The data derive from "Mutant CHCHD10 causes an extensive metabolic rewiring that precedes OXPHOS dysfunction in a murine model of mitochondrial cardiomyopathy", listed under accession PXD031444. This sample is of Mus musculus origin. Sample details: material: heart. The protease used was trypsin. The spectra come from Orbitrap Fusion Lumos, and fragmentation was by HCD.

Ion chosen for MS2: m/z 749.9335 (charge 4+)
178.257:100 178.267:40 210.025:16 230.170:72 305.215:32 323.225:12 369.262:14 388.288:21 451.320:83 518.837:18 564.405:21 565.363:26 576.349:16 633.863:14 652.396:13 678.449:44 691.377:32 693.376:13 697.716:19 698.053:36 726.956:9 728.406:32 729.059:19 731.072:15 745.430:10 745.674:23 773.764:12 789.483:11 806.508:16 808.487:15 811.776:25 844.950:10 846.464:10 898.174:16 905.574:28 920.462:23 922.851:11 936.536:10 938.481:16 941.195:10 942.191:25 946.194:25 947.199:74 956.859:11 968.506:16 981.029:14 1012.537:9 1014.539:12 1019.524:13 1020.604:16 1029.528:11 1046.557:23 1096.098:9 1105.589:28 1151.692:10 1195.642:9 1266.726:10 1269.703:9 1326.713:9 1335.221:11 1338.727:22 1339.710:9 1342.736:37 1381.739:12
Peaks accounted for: y1 +K(+304.21) at 451.320, y2 +L at 564.405, y3 +N at 678.449, y4 +Q at 806.508, y5 +V at 905.574, y6 +D at 1020.604, y7++ +K(+304.21) at 726.956, y8++ +Y at 808.487, y11++ +DDD at 981.029, b1++ +(+304.21)-K(+304.21) at 369.262, b4++ +LAD at 518.837, b5 +D at 1151.692, b5++ at 576.349, b6 +D at 1266.726, b6++ at 633.863, b7 +D at 1381.739, b7++ at 691.377, b10+++ +YK(+304.21)D at 698.053, b11++ +V at 1096.098, b11+++ at 731.072, b12+++ +Q at 773.764, b13+++ +N at 811.776, y4-NH3 at 789.483, y12-H2O++ at 1029.528, precursor-H2O++++ at 745.430, precursor-NH3++++ at 745.674, cleaved tag at 305.215
Sequence: (+304.21)-K(+304.21)LADDDDYK(+304.21)DVQNLK(+304.21) 99%
Modifications: a TMTpro tag on the N-terminus, a TMTpro tag on K1, a TMTpro tag on K9 and a TMTpro tag on K15; Monoisotopic mass: 2995.6972 Da; Precursor mass error: +2.6 ppm; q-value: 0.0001; Species: Mus musculus; Precursor neutral mass: 2995.705 Da